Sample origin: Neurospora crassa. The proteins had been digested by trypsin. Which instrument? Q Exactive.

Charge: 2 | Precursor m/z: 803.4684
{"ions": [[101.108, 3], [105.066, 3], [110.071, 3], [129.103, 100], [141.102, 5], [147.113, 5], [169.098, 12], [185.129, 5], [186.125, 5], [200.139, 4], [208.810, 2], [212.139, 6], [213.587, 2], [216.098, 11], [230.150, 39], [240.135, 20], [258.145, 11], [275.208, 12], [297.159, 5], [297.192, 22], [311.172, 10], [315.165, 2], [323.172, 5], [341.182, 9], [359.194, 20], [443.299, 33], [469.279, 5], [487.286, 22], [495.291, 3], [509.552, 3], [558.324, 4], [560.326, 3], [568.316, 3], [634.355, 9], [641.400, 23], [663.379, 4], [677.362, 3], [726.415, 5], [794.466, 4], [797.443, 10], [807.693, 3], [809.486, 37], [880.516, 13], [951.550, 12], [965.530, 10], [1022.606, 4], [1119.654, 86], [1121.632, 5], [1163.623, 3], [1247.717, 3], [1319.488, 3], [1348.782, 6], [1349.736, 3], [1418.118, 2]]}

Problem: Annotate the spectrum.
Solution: [(147.113, "y1"), (275.208, "y2"), (443.299, "y4"), (641.400, "y6"), (809.486, "y8"), (880.516, "y9"), (951.550, "y10"), (1022.606, "y11"), (1119.654, "y12"), (560.326, "y12^2+"), (1348.782, "y14"), (258.145, "b2"), (359.194, "b3"), (487.286, "b4"), (726.415, "b7"), (797.443, "b8"), (965.530, "b10"), (1163.623, "b12"), (129.103, "y1-18"), (240.135, "b2-18"), (341.182, "b3-18"), (469.279, "b4-18"), (101.108, "a1"), (230.150, "a2"), (794.466, "prec-18^2+"), (141.102, "internal PA-28"), (169.098, "internal PA"), (200.139, "internal AK"), (297.192, "internal KPA"), (311.172, "internal PAAA"), (495.291, "internal PTPAK")]

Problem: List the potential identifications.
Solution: KETKPAAAPAPTPAKK
How sure: secure
Next best: none found

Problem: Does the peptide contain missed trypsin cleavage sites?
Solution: The chain stayed uncut after K1 and K15, which makes 2.